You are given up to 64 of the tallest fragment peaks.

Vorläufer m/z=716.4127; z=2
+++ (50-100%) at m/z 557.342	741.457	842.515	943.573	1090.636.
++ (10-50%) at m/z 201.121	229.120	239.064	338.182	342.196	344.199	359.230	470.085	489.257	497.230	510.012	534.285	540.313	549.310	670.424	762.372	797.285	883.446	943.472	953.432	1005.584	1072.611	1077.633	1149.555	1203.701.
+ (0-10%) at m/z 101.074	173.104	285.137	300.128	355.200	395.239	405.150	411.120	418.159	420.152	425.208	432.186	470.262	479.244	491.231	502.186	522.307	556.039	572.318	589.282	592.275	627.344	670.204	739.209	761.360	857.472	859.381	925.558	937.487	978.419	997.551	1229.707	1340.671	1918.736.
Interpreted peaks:
943.573 → y9+
557.342 → y5+
741.457 → y7+
842.515 → y8+
1090.636 → y10+
670.424 → y6+
201.121 → a2+
342.196 → b3+
1203.701 → y11+
229.120 → b2+
1072.611 → y10-H2O+
540.313 → y5-NH3+
857.472 → b8-H2O+
572.318 → b5-H2O+
1229.707 → b11+
925.558 → y9-H2O+
Match: DILFTTALPTRIA
Probability correct: 0.99
Close rivals: nothing close
Modified residues: none; Formula: C66H110N16O19; Monoisotopic mass: 1430.8133 Da; Share of listed intensity explained: 56%; Bonds covered: 8 of 12; Organism: Homo sapiens

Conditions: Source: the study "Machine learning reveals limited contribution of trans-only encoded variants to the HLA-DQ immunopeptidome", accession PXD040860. Organism of origin: Homo sapiens. The sample: run type: fraction series; strain: IHW09052; material: HLA-homozygous B lymphoblastoid cells; medium: RPMI with 15% fetal bovine serum and sodium pyruvate; extract: HLA-DQ-bound peptides (SPVL3 antibody affinity eluate); fraction: RP-HPLC fraction 24. Peptides analyzed as is, no protease digest. Source instrument: TripleTOF 5600.